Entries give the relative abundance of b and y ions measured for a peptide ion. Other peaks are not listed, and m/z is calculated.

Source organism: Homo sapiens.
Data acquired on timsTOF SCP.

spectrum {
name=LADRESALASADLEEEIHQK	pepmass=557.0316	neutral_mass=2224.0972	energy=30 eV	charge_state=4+
#m/z|intensity|Ion
275.17|292|y(2)
336.67|236|b(6) 2+
372.19|391|b(7) 2+
392.20|283|y(6) 2+
412.23|504|y(3)
428.73|420|b(8) 2+
456.26|125|b(4)
456.72|243|y(7) 2+
513.27|311|y(8) 2+
525.31|181|y(4)
543.28|280|b(11) 2+
570.78|257|y(9) 2+
585.30|240|b(5)
606.30|554|y(10) 2+
649.81|203|y(11) 2+
654.36|639|y(5)
672.33|198|b(6)
685.33|217|y(12) 2+
743.37|999|b(7)
783.40|328|y(6)
856.45|207|b(8)
912.44|375|y(7)
927.49|118|b(9)
1014.52|52|b(10)
1025.53|120|y(8)
1140.55|160|y(9)
1211.59|221|y(10)
}

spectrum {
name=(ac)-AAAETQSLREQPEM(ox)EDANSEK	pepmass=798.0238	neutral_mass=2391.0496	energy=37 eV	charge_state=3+
#m/z|intensity|Ion
256.13|759|b(3)
363.19|518|y(3)
385.17|638|b(4)
477.23|509|y(4)
486.22|712|b(5)
583.24|92|y(10) 2+
792.34|453|y(7)
846.38|999|y(14) 2+
939.37|407|y(8)
953.93|601|y(16) 2+
1004.45|370|y(17) 2+
1015.44|888|b(18) 2+
1068.42|574|y(9)
1068.97|833|y(18) 2+
1227.60|675|b(11)
}

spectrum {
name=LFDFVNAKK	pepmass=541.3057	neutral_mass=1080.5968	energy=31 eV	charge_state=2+
#m/z|intensity|Ion
261.16|539|b(2)
275.21|577|y(2)
346.24|401|y(3)
376.19|507|b(3)
460.29|791|y(4)
559.36|320|y(5)
622.32|246|b(5)
706.42|502|y(6)
821.45|999|y(7)
968.52|481|y(8)
}

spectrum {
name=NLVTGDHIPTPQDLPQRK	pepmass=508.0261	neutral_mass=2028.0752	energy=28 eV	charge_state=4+
#m/z|intensity|Ion
321.21|533|y(5) 2+
327.20|285|b(3)
431.27|244|y(3)
442.75|586|y(7) 2+
491.28|999|y(8) 2+
528.33|725|y(4)
541.80|503|y(9) 2+
590.33|473|y(10) 2+
641.41|413|y(5)
646.87|255|y(11) 2+
715.40|503|y(12) 2+
737.36|248|b(7)
756.44|330|y(6)
801.42|484|y(14) 2+
850.44|176|b(8)
884.49|255|y(7)
947.49|263|b(9)
981.55|252|y(8)
1048.54|207|b(10)
1179.65|34|y(10)
}

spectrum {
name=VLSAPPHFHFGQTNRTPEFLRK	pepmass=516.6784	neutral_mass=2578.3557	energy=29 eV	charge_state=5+
#m/z|intensity|Ion
395.23|999|y(6) 2+
468.28|430|b(5)
523.81|500|y(8) 2+
702.39|541|b(7)
723.89|166|y(12) 2+
797.43|950|y(13) 2+
890.51|486|y(7)
1008.02|631|y(16) 2+
}

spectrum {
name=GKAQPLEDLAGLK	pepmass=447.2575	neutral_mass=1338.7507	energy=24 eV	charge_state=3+
#m/z|intensity|Ion
385.22|715|b(4)
388.26|454|y(4)
482.27|624|b(5)
501.34|795|y(5)
595.36|999|b(6)
745.41|840|y(7)
}